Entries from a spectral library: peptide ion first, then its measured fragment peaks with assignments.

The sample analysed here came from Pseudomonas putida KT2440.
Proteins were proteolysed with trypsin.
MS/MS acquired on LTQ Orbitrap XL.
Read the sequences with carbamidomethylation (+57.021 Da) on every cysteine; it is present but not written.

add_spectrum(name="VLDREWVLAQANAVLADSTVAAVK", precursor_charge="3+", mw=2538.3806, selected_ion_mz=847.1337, mass=np.array([200.102,388.254,641.354,675.403,733.888,790.428,799.412,861.466,898.476,974.549,1011.565,1073.619,1082.593,1144.655,1210.654,1258.694,1281.686]), abundance=np.array([8.8,4.5,9.5,4.3,80.3,32.0,9.4,71.1,47.9,100.0,43.1,41.4,38.1,7.8,15.5,10.0,4.0]), ann=["int AQ","y4","b11++","y7","b13++","y8","b6","y9","b7","y10","b8","y11","b9","y12","b10","y13","b11"])
How sure: 0.99

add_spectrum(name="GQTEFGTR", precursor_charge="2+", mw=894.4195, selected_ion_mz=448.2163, mass=np.array([70.066,72.081,75.056,84.045,84.081,86.097,110.071,120.081,129.066,129.102,141.065,147.113,169.060,175.118,186.087,333.188,356.703,430.698,480.255,518.269,609.299,619.308,710.345]), abundance=np.array([5.3,5.0,59.7,5.2,12.1,46.4,25.7,100.0,30.8,48.0,5.0,5.5,65.5,30.7,72.4,45.3,53.5,18.6,74.9,33.8,32.7,11.9,98.8]), ann=["","","","Imm-E-H2O","","","","Imm-F","","","","","b2-NH3","y1","b2","y3","","","y4","","y5","","y6"])
How sure: 0.99